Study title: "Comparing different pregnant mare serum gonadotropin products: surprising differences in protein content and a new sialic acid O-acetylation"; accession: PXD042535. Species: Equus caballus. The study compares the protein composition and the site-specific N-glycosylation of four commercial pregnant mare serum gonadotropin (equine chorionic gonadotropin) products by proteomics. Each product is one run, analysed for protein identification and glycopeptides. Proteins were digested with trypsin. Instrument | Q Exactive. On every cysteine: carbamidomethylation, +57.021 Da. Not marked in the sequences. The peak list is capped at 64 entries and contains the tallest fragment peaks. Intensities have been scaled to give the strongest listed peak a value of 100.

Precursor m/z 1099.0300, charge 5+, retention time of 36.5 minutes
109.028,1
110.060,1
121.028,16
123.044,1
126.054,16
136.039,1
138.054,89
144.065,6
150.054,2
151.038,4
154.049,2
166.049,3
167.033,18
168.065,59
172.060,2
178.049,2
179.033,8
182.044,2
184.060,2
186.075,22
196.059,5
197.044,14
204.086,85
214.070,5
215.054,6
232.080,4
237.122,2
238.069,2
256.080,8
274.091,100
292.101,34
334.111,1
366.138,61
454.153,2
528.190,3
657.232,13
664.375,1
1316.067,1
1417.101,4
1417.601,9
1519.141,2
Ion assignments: nothing assigned
Matches: no reliable match
Observed mass: 5490.114 Da